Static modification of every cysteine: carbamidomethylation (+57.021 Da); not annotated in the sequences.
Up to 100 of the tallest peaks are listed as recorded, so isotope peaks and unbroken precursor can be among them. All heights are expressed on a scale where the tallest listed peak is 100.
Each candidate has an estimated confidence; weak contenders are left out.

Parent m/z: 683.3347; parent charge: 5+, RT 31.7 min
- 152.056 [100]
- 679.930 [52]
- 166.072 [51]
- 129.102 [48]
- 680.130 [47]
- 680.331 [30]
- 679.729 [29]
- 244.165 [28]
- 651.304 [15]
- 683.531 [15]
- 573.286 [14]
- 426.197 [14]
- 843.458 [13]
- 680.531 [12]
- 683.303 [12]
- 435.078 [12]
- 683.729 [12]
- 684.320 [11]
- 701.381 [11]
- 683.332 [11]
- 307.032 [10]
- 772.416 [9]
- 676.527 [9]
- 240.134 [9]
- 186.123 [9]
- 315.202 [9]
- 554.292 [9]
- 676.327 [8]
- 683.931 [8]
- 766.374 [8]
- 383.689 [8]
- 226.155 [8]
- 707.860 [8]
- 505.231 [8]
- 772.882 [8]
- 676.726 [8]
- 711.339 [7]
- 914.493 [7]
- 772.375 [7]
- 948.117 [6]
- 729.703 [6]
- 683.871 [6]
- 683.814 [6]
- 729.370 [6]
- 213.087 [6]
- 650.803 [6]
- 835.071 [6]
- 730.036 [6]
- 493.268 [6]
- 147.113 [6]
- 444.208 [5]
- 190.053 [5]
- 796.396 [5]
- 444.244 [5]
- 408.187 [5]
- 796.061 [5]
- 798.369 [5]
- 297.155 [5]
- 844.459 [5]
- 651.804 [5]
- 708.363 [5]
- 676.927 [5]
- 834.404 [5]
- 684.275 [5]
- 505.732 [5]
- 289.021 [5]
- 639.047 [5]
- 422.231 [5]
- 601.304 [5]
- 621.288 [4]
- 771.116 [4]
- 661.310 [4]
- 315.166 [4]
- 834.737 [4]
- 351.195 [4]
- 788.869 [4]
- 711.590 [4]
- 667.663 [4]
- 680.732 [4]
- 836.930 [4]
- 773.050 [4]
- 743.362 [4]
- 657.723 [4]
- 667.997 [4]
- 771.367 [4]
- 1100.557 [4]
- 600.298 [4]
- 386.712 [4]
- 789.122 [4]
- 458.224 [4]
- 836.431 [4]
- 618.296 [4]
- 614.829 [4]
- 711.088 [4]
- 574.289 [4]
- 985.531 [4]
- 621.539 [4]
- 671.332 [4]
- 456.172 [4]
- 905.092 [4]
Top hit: EGKEKPDQDAEGKAEEKEGEKDAAAAKEEAPK (99%)
Modified residues: none
Formula: C141H230N40O58
Bond coverage: 21 of 31
Source protein: Brain acid soluble protein 1 (BASP1, P80723)
Observed mass: 3411.637 Da
Labelled peaks: 679.930 -> p-NH3^5, 129.102 -> y1-H2O, 680.130 -> p-NH3^5 iso1, 680.331 -> p-NH3^5 iso2, 679.729 -> p-H2O^5, 244.165 -> y2, 683.531 -> p^5 iso1, 573.286 -> y5, 426.197 -> b4-H2O, 843.458 -> y8, 680.531 -> p-NH3^5 iso3, 683.729 -> p^5 iso2, 701.381 -> y6, 683.332 -> p^5, 772.416 -> y7, 315.202 -> y3, 554.292 -> b5-H2O, 683.931 -> p^5 iso3, 766.374 -> b7-H2O, 383.689 -> b7-H2O^2, 226.155 -> y2-H2O, 707.860 -> y14^2, 505.231 -> b9-H2O^2, 772.882 -> y15^2 iso1, 914.493 -> y9, 772.375 -> y15^2, 729.703 -> y21^3 iso1, 729.370 -> y21^3, 835.071 -> y24^3 iso2, 730.036 -> y21^3 iso2, 493.268 -> y10^2, 147.113 -> y1, 444.208 -> b4, 796.396 -> y23^3 iso1, 444.244 -> y4, 796.061 -> y23^3, 297.155 -> b3-H2O, 844.459 -> y8 iso1, 708.363 -> y14^2 iso1, 834.404 -> y24^3, 505.732 -> b9-H2O^2 iso1, 422.231 -> y8^2, 315.166 -> b3, 834.737 -> y24^3 iso1, 351.195 -> y6^2, 667.663 -> y19^3, 836.930 -> y16^2 iso1, 667.997 -> y19^3 iso1, 1100.557 -> y11, 386.712 -> y7^2, 458.224 -> int. KAEE, 836.431 -> y16^2, 614.829 -> y12^2, 574.289 -> y5 iso1, 985.531 -> y10, 456.172 -> int. PDQD

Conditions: The origin of the sample is Homo sapiens. Sample details: clinical group: histologically normal; time: fetal; material: liver; extract: basic reversed-phase peptide fractionation; method: basic reversed-phase fractionation, LTQ Orbitrap Elite; fraction: 25. Proteins were cut into peptides with trypsin. The peptide ions were fragmented by HCD.